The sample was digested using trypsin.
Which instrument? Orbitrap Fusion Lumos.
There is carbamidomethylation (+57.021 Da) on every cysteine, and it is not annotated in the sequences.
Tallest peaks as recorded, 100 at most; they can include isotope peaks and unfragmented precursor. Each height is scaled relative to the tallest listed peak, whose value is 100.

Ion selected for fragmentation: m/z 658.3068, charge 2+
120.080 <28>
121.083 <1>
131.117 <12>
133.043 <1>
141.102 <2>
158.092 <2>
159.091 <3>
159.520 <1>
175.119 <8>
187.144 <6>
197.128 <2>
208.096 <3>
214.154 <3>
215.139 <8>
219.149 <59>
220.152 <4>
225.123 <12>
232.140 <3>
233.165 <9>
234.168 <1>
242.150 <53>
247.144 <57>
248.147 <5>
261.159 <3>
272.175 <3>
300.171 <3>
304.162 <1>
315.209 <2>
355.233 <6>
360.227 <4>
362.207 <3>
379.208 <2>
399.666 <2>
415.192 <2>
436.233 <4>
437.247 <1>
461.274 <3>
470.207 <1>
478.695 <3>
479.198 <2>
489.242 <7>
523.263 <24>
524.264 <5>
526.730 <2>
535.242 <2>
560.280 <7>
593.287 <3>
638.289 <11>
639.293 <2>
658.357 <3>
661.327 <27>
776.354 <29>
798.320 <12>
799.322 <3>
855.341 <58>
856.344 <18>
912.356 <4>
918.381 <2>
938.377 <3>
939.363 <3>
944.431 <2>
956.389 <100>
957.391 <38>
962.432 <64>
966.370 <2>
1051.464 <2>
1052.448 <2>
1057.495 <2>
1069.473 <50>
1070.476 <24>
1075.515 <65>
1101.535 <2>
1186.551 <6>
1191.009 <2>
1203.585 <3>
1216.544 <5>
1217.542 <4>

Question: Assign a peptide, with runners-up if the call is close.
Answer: VFITGCDSGFGR (0.99)

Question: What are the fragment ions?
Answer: 120.080 = imm. F, 121.083 = imm. F isotope, 133.043 = imm. C(cam), 158.092 = y1-NH3+, 175.119 = y1+, 187.144 = int. IT-CO, 197.128 = int. IT-H2O, 215.139 = int. IT, 219.149 = a2+, 220.152 = a2+ isotope, 232.140 = y2+, 233.165 = int. FI-CO, 234.168 = int. FI-CO isotope, 247.144 = b2+, 248.147 = b2+ isotope, 261.159 = int. FI, 360.227 = b3+, 362.207 = int. FIT, 379.208 = y3+, 399.666 = y7++, 436.233 = y4+, 461.274 = b4+, 478.695 = y9++, 479.198 = y9++ isotope, 523.263 = y5+, 524.264 = y5+ isotope, 526.730 = y10-NH3++, 535.242 = y10++, 638.289 = y6+, 639.293 = y6+ isotope, 798.320 = y7+, 799.322 = y7+ isotope, 855.341 = y8+, 856.344 = y8+ isotope, 938.377 = y9-H2O+, 939.363 = y9-NH3+, 956.389 = y9+, 957.391 = y9+ isotope, 1051.464 = y10-H2O+, 1052.448 = y10-NH3+, 1069.473 = y10+, 1070.476 = y10+ isotope, 1216.544 = y11+, 1217.542 = y11+ isotope

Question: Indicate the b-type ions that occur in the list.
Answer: b2, b3 and b4.

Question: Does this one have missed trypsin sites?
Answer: No, none.

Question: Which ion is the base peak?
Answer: The ion y9+ gives the peak at m/z 956.389; it corresponds to the last 9 residues (TGCDSGFGR), charge 1+.